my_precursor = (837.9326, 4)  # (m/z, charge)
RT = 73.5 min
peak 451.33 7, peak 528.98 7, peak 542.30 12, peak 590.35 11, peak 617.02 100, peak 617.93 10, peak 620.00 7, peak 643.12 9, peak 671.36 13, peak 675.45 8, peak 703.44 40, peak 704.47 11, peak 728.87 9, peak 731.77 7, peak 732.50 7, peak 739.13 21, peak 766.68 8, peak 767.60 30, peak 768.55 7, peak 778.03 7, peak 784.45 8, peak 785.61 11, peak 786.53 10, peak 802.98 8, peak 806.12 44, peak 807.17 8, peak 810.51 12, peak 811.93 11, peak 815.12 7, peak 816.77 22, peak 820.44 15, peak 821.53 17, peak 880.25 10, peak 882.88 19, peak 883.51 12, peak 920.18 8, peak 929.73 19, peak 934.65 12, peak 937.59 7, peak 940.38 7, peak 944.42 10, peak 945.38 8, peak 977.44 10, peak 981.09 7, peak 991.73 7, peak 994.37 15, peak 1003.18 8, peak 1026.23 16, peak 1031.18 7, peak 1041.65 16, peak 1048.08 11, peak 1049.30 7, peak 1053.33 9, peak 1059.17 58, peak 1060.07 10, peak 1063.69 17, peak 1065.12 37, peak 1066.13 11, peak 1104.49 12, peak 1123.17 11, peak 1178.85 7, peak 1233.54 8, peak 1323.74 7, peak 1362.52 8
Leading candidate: (tmtpro)-DLGIPK(tmtpro)PFGPQVEEEC(cam)C(cam)LEMHVR (firm, 99%)
Modified residues: a TMTpro tag on the N-terminus, a TMTpro tag on K6, carbamidomethylation on C16 and carbamidomethylation on C17
Chemical formula: C134[13C]14H236N34[15N]4O43S3
Monoisotopic mass: 3347.6962 Da
Intensity explained: 42%
Bond coverage: 15 of 22
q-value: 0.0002
Protein's organism: Homo sapiens
Measured neutral mass: 3347.701 Da
Peak assignments: 617.02 = b6++, 703.44 = b4, 767.60 = b9++, 739.13 = b8++, 882.88 = y19+++, 929.73 = b12++, 994.37 = b13++, 671.36 = y5, 542.30 = y4, 1104.49 = y8, 1123.17 = b15++, 590.35 = b3, 704.47 = b4 isotope, 880.25 = b11++, 977.44 = y22+++, 944.42 = y7, 1233.54 = y9, 675.45 = a4, 784.45 = y6, 1362.52 = y10, 1323.74 = y19++

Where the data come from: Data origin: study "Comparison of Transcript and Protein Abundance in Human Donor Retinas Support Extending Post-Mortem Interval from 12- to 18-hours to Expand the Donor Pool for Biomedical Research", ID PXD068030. The sample was taken from Homo sapiens. Sample conditions: material: retina (macular punch inferior to fovea); mixed in multiplex: post-mortem interval 12 h and 18 h, 7 donors; fraction: high pH fraction 29% acetonitrile. Protein cleavage by trypsin. The mass spectrometer used was Orbitrap Eclipse, with CID as the fragmentation method. Fragment tolerance: 0.5 m/z.